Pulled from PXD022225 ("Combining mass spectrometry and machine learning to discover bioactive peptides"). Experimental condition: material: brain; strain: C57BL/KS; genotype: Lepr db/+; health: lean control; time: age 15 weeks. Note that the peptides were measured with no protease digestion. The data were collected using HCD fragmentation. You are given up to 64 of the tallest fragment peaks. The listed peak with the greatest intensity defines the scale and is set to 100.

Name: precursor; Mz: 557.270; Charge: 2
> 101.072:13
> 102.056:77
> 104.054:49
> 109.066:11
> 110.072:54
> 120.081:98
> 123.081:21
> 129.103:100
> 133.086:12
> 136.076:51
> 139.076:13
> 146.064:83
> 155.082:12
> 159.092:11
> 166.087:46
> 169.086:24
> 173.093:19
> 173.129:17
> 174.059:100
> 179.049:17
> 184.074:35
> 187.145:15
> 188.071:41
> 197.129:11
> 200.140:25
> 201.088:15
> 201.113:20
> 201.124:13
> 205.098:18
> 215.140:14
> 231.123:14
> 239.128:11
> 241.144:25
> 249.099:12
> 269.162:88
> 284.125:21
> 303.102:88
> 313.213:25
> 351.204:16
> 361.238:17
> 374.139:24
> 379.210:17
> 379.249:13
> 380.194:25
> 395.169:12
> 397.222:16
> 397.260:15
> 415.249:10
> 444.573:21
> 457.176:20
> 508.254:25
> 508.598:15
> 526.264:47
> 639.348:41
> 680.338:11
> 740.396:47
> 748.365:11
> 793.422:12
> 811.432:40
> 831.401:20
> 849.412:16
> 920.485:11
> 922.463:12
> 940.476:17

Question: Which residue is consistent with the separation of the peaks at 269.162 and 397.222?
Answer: The difference is 128.060, which corresponds to glutamine (Q), residue mass 128.059.

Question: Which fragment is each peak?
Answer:
b1+	174.059
b2+	303.102
y2+	269.162
a1+	146.064
immonium E	102.056
immonium H	110.072
immonium M	104.054
y4+	526.264
y6+	740.396
y5+	639.348
y7+	811.432
y4-H2O+	508.254
y3-NH3+	380.194
b3+	374.139
b4-H2O+	457.176
AT internal	173.093
y3-H2O+	379.210
y8+	940.476
y3+	397.222
TL-CO internal	187.145
EA internal	201.088
TL internal	215.140
immonium Q	101.072
EQH internal	395.169
AT-H2O internal	155.082
y8-H2O+	922.463
y7-H2O+	793.422
TL-H2O internal	197.129

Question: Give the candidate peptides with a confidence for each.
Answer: [Acetyl]-MEATLEQHL [near certain]

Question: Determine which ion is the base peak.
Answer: m/z 174.059 is assigned as b1+, that is, the first residue (M), charge 1+.

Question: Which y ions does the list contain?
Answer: y2, y3, y4, y5, y6, y7 and y8.

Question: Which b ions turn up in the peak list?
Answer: b1, b2 and b3.

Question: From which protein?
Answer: Ragulator complex protein LAMTOR5 (Lamtor5, Q9D1L9), residues 1 to 9.